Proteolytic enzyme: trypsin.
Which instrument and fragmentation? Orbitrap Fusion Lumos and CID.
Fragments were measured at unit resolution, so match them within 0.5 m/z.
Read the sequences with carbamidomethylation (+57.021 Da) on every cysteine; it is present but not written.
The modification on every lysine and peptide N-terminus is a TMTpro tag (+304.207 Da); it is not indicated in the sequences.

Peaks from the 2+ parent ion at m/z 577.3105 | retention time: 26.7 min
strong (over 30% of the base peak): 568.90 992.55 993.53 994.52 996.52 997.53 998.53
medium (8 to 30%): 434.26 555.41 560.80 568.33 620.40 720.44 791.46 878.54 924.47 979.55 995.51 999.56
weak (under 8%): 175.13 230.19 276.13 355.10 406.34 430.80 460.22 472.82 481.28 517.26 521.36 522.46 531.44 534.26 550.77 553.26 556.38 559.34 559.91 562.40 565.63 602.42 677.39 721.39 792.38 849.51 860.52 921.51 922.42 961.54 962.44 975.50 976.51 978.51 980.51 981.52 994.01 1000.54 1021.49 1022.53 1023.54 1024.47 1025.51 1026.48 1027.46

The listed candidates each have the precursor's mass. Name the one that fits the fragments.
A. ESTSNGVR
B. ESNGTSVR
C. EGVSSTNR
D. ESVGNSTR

D

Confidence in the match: 0.99
Peak identities: 175.13: y1, 276.13: y2, 406.34: a1, 434.26: b1, 460.22: y4-NH3, 517.26: y5-NH3, 521.36: b2, 522.46: b2 isotope, 534.26: y5, 568.33: p-H2O(2+), 602.42: b3-H2O, 620.40: b3, 677.39: b4, 720.44: y7, 721.39: y7 isotope, 791.46: b5, 792.38: b5 isotope, 860.52: b6-H2O, 878.54: b6, 961.54: b7-H2O, 979.55: b7, 980.51: b7 isotope